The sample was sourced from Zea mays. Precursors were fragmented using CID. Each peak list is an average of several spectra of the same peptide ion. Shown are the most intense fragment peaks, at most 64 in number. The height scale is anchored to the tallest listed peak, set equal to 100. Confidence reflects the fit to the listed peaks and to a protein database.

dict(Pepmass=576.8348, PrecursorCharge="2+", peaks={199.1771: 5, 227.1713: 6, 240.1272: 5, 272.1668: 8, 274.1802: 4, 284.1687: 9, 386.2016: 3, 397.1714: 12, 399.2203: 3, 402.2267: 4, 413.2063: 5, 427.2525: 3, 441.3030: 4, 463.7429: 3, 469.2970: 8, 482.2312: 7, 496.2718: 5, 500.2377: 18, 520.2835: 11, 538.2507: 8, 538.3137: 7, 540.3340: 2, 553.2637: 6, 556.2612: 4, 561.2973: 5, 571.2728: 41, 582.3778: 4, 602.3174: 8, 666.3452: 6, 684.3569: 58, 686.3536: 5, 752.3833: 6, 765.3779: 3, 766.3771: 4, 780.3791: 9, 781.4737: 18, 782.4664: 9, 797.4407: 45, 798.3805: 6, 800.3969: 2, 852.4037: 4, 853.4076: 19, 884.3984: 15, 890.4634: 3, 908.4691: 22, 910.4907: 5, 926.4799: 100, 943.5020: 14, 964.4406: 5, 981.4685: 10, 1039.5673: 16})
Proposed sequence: IIEILASEHK, probability 99%
Formula: C52H89N13O16
Matched peaks:
a2: 199.1771
b2: 227.1713
y2: 284.1687
y7++: 399.2203
y3: 413.2063
internal-EILA: 427.2525
a4: 441.3030
y8++: 463.7429
b4: 469.2970
y4-H2O: 482.2312
y4: 500.2377
y9++: 520.2835
y5-H2O: 553.2637
y5: 571.2728
b5: 582.3778
y6-H2O: 666.3452
y6: 684.3569
y7: 797.4407
y8-H2O: 908.4691
y8: 926.4799
y9: 1039.5673